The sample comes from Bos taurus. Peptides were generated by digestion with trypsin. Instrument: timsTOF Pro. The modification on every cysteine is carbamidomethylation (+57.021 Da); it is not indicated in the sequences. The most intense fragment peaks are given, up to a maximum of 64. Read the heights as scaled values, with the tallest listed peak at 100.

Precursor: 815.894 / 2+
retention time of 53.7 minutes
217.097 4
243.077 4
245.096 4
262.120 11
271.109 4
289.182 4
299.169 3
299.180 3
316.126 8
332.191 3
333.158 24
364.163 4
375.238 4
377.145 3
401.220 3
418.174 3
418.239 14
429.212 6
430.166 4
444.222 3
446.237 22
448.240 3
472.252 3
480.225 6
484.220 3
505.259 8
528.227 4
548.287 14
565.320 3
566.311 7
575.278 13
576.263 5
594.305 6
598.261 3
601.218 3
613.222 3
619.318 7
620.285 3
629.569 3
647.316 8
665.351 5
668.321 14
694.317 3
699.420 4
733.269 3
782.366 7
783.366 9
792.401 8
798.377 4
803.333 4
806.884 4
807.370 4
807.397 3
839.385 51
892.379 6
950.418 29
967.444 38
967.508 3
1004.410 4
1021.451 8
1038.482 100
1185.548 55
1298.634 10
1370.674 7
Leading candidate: FNALFAQGNYSEAAK
Confidence: 99%
Also possible: none in contention
PTMs: none
Molecular formula: C74H107N19O23
Monoisotopic mass: 1629.7787 Da
Bond coverage: 10 of 14
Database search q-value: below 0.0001
Source protein: Clathrin heavy chain 1 (CLTC, P49951)
Measured neutral mass: 1629.773 Da
Explained peaks:
217.097 4 (none)
243.077 4 (none)
245.096 4 (none)
262.120 11 (b2+)
271.109 4 (none)
289.182 4 (y3+)
299.169 3 (internal NAL)
299.180 3 (none)
316.126 8 (b3-NH3+)
332.191 3 (none)
333.158 24 (b3+)
364.163 4 (none)
375.238 4 (none)
377.145 3 (none)
401.220 3 (none)
418.174 3 (none)
418.239 14 (none)
429.212 6 (b4-NH3+)
430.166 4 (none)
444.222 3 (none)
446.237 22 (b4+)
448.240 3 (none)
472.252 3 (none)
480.225 6 (none)
484.220 3 (y9++)
505.259 8 (y5+)
528.227 4 (none)
548.287 14 (none)
565.320 3 (none)
566.311 7 (none)
575.278 13 (none)
576.263 5 (none)
594.305 6 (none)
598.261 3 (none)
601.218 3 (none)
613.222 3 (none)
619.318 7 (none)
620.285 3 (none)
629.569 3 (none)
647.316 8 (b6-NH3+)
665.351 5 (none)
668.321 14 (y6+)
694.317 3 (none)
699.420 4 (none)
733.269 3 (none)
782.366 7 (y7+)
783.366 9 (none)
792.401 8 (b7+)
798.377 4 (none)
803.333 4 (none)
806.884 4 (precursor-H2O++)
807.370 4 (none)
807.397 3 (none)
839.385 51 (y8+)
892.379 6 (none)
950.418 29 (y9-NH3+)
967.444 38 (y9+)
967.508 3 (none)
1004.410 4 (none)
1021.451 8 (y10-NH3+)
1038.482 100 (y10+)
1185.548 55 (y11+)
1298.634 10 (y12+)
1370.674 7 (none)